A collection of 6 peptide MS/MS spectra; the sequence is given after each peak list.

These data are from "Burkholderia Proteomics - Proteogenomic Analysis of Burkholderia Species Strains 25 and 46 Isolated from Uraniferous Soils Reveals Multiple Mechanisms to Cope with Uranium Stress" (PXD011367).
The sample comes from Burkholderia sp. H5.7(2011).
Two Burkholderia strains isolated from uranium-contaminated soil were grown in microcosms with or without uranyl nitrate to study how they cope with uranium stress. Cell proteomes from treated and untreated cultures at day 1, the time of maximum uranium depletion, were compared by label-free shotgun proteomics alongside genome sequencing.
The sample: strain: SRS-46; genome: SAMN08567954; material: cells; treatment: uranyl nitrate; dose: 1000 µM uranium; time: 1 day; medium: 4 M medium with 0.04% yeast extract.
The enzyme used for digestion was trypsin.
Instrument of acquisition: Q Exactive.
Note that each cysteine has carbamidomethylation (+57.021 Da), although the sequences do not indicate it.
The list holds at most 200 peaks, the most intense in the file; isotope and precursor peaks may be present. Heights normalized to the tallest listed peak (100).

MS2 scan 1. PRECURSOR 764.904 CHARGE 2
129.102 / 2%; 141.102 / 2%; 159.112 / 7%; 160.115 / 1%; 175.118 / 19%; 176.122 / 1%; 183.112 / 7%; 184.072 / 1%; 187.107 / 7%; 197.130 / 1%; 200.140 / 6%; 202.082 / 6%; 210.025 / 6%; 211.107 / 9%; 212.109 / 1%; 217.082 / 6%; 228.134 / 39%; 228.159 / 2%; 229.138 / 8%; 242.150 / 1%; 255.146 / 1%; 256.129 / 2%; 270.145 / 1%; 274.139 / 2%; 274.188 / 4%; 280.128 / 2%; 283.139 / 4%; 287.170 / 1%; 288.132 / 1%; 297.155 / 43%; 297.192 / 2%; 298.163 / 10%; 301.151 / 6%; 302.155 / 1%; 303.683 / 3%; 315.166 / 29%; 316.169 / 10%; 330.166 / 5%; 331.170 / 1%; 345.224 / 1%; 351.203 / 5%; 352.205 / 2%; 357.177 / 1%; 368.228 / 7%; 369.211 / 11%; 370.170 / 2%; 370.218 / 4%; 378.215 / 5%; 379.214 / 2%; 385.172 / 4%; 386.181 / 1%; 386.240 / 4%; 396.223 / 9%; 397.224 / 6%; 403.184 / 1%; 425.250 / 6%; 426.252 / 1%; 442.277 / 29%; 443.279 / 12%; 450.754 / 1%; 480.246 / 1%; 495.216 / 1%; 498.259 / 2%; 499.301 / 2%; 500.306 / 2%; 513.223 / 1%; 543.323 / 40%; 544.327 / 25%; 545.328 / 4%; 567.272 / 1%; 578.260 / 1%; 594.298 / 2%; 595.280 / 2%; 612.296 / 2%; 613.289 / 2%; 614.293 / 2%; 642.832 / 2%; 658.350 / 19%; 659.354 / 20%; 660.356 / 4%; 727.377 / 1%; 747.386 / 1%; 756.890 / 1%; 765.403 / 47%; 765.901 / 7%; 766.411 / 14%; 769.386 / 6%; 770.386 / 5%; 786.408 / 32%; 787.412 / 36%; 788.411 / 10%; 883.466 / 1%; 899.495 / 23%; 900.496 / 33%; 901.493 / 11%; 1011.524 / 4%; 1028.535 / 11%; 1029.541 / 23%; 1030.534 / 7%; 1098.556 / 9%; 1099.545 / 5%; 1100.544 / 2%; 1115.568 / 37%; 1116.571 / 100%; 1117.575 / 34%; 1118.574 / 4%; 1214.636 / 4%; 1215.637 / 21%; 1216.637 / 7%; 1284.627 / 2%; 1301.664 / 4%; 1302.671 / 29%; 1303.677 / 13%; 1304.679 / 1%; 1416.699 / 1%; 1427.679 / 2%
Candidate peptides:
  LNSVSELQDTPAVR	99%
PTMs: none
Peaks accounted for:
159.112,int SV-CO
160.115,int SV-CO iso1
175.118,y1
176.122,y1 iso1
184.072,int NS-H2O
187.107,int SV
200.140,a2
202.082,int NS
211.107,b2-NH3
212.109,b2-NH3 iso1
217.082,int SE
228.134,b2
229.138,b2 iso1
242.150,int LQ
256.129,int SVS-H2O
270.145,int TPA
274.139,int SVS
274.188,y2
283.139,int NSV-H2O
287.170,a3
297.155,b3-H2O
301.151,int NSV
302.155,int NSV iso1
315.166,b3
316.169,b3 iso1
330.166,int SEL
331.170,int SEL iso1
345.224,y3
357.177,int LQD
369.211,int TPAV
370.218,int TPAV iso1
385.172,int DTPA
396.223,b4-H2O
403.184,int SVSE
425.250,y4-NH3
426.252,y4-NH3 iso1
442.277,y4
443.279,y4 iso1
543.323,y5
544.327,y5 iso1
545.328,y5 iso2
612.296,b6-H2O
658.350,y6
769.386,y7-NH3
770.386,y7-NH3 iso1
786.408,y7
899.495,y8
1028.535,y9
1115.568,y10
1214.636,y11
1301.664,y12

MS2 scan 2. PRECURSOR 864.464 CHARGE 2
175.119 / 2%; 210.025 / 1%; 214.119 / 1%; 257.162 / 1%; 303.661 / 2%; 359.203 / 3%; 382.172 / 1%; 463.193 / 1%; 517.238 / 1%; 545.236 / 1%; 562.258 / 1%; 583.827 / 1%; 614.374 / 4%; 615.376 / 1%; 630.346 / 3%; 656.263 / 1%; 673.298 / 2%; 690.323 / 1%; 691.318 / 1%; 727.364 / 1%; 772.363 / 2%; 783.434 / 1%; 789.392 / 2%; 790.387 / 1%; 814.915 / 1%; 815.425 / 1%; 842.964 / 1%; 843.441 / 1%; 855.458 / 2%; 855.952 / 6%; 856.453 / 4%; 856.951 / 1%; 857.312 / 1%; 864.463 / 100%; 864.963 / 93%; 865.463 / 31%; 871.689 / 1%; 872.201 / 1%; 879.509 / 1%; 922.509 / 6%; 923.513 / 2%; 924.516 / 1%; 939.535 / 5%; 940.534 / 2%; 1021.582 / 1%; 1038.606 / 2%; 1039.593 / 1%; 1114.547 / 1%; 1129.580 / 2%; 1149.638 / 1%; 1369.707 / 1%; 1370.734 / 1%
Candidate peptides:
  VGGANYQVPVEVRPSR	99%
PTMs: none
Peaks accounted for:
175.119,y1
214.119,b3
359.203,y3
382.172,b5-NH3
545.236,b6-NH3
562.258,b6
583.827,y10²⁺
614.374,y5
615.376,y5 iso1
673.298,b7-NH3
690.323,b7
772.363,b8-NH3
789.392,b8
814.915,y15²⁺
855.458,parent-H2O²⁺
855.952,parent-NH3²⁺
856.453,parent-NH3²⁺ iso1
856.951,parent-NH3²⁺ iso2
864.463,parent²⁺
864.963,parent²⁺ iso1
865.463,parent²⁺ iso2
922.509,y8-NH3
923.513,y8-NH3 iso1
924.516,y8-NH3 iso2
939.535,y8
940.534,y8 iso1
1021.582,y9-NH3
1038.606,y9
1114.547,b11
1149.638,y10-NH3
1369.707,b13

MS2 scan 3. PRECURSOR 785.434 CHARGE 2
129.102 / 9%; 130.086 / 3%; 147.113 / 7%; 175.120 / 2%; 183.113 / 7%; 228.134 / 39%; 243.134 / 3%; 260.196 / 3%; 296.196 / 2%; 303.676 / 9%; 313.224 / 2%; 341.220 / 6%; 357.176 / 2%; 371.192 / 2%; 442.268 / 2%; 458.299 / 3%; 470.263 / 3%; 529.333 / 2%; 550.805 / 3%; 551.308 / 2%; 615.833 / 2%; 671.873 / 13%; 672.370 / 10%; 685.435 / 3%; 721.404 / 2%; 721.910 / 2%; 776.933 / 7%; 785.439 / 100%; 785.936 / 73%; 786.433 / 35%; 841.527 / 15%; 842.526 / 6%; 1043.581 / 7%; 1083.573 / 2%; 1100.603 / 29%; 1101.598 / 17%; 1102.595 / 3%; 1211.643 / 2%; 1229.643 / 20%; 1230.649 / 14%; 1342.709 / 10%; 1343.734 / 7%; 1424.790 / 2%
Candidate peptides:
  GAVLEGSDGVRAPTLK	99%
PTMs: none
Peaks accounted for:
129.102,y1-H2O
130.086,y1-NH3
147.113,y1
228.134,b3
243.134,int LE
260.196,y2
313.224,a4
341.220,b4
442.268,a5
458.299,y4
470.263,b5
529.333,y5
550.805,y11²⁺
551.308,y11²⁺ iso1
671.873,y13²⁺
672.370,y13²⁺ iso1
685.435,y6
721.404,y14²⁺
721.910,y14²⁺ iso1
841.527,y8
842.526,y8 iso1
1043.581,y10
1083.573,y11-NH3
1100.603,y11
1101.598,y11 iso1
1102.595,y11 iso2
1211.643,y12-H2O
1229.643,y12
1230.649,y12 iso1
1424.790,y14-NH3

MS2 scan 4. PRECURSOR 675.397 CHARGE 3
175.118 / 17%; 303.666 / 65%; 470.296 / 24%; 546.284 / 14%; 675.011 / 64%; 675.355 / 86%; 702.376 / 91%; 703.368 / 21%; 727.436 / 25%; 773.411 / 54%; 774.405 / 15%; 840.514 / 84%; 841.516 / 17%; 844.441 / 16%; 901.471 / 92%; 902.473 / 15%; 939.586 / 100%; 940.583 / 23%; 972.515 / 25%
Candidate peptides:
  KVSLADLIVLAGAAGVEQAAK	90%
PTMs: none
Peaks accounted for:
470.296,b9²⁺
546.284,y5
702.376,y7
727.436,b7
773.411,y8
840.514,b8
841.516,b8 iso1
844.441,y9
901.471,y10
902.473,y10 iso1
939.586,b9
940.583,b9 iso1
972.515,y11

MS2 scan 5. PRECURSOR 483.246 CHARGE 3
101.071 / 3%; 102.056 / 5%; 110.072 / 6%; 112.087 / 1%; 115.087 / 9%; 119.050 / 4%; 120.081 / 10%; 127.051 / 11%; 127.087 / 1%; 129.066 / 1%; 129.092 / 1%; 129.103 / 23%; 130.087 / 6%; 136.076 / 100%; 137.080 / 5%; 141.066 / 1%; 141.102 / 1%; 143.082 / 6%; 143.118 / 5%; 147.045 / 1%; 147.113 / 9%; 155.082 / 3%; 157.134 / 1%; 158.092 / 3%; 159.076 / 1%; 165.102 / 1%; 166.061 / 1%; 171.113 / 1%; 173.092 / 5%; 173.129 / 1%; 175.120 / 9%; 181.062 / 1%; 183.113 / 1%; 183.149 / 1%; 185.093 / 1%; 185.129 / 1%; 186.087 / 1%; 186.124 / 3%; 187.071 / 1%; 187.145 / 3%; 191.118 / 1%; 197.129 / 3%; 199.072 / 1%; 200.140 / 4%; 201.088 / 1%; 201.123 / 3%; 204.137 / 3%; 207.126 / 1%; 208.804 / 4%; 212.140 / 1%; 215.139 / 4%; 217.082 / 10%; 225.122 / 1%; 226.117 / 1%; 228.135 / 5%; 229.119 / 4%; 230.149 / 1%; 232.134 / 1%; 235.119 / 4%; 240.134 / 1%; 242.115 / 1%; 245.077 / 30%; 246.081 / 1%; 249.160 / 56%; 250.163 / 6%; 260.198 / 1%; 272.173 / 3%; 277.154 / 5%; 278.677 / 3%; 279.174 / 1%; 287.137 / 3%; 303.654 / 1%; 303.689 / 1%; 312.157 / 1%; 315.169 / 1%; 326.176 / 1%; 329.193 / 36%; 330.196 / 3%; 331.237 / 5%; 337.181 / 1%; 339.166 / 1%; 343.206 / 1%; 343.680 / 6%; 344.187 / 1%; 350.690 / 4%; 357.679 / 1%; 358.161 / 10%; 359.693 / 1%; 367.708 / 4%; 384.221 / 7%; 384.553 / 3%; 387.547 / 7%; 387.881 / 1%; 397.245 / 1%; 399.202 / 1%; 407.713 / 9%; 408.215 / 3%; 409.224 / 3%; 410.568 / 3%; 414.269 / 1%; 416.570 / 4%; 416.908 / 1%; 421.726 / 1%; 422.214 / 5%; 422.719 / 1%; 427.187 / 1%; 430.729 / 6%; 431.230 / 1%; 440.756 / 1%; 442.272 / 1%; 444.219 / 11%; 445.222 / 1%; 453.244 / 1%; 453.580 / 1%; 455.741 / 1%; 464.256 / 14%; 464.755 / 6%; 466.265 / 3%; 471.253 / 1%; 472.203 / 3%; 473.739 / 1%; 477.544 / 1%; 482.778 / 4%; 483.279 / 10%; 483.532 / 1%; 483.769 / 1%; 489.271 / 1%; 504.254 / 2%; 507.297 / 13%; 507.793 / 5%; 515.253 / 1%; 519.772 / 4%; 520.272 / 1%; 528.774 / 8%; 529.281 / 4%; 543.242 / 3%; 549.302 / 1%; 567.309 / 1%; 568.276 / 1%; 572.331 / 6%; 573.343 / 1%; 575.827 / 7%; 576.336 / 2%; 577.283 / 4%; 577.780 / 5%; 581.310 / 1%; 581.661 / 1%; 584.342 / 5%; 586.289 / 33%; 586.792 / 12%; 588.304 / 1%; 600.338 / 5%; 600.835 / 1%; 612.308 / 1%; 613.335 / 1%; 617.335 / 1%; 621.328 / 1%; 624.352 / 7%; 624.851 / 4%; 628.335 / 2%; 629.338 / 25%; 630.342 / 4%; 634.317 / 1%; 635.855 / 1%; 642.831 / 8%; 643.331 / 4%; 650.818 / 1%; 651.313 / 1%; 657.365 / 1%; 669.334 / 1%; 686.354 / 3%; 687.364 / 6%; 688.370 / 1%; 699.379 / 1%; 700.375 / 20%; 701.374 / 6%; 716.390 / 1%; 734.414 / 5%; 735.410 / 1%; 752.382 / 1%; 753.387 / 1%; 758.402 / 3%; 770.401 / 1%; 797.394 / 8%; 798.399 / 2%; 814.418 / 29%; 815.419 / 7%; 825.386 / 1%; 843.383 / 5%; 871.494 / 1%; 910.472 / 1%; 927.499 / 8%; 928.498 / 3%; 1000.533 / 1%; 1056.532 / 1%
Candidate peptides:
  YIDELNAGKDGPR	99%
PTMs: none
Peaks accounted for:
101.071,int AG-CO
102.056,imm. E
112.087,imm. R-NH3
127.087,int GP-CO
129.066,int AG
136.076,imm. Y
137.080,imm. Y iso1
155.082,int GP
158.092,y1-NH3
165.102,y3²⁺
175.120,y1
186.087,int NA
186.124,int GK
200.140,int LN-CO
201.123,int ID-CO
217.082,int DE-CO
228.135,int LN
229.119,int ID
245.077,int DE
246.081,int DE iso1
249.160,a2
250.163,a2 iso1
272.173,y2
277.154,b2
315.169,y6²⁺
329.193,y3
330.196,y3 iso1
350.690,y7²⁺
358.161,int IDE
399.202,y8-NH3²⁺
407.713,y8²⁺
408.215,y8²⁺ iso1
444.219,y4
445.222,y4 iso1
455.741,y9-NH3²⁺
464.256,y9²⁺
464.755,y9²⁺ iso1
472.203,int DELN
519.772,y10-H2O²⁺
520.272,y10-H2O²⁺ iso1
528.774,y10²⁺
577.283,y11-H2O²⁺
577.780,y11-NH3²⁺
586.289,y11²⁺
586.792,y11²⁺ iso1
612.308,y6-NH3
629.338,y6
630.342,y6 iso1
634.317,b5
642.831,y12²⁺
643.331,y12²⁺ iso1
700.375,y7
701.374,y7 iso1
797.394,y8-NH3
798.399,y8-NH3 iso1
814.418,y8
815.419,y8 iso1
910.472,y9-NH3
927.499,y9
928.498,y9 iso1
1056.532,y10

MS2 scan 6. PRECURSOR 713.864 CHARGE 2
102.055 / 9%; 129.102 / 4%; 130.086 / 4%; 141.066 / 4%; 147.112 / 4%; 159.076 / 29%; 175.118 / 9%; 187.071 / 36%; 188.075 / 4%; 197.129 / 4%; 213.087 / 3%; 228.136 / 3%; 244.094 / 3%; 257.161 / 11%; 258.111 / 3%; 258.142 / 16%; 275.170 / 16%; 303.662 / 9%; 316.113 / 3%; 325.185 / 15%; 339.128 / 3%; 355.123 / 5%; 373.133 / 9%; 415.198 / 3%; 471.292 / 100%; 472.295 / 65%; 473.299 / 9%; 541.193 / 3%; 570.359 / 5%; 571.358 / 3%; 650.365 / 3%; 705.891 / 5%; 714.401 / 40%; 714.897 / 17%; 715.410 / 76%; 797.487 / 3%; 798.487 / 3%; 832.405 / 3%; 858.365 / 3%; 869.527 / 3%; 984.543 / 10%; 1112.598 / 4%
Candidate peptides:
  DAEGADANLVPVQK	99%
PTMs: none
Peaks accounted for:
102.055,imm. E
129.102,y1-H2O
130.086,y1-NH3
147.112,y1
159.076,a2
187.071,b2
188.075,b2 iso1
197.129,int VP
228.136,int NL
244.094,int GAD
257.161,y2-H2O
258.142,y2-NH3
275.170,y2
316.113,b3
325.185,int PVQ
355.123,b4-H2O
373.133,b4
471.292,y4
472.295,y4 iso1
473.299,y4 iso2
541.193,b6-H2O
570.359,y5
571.358,y5 iso1
797.487,y7
798.487,y7 iso1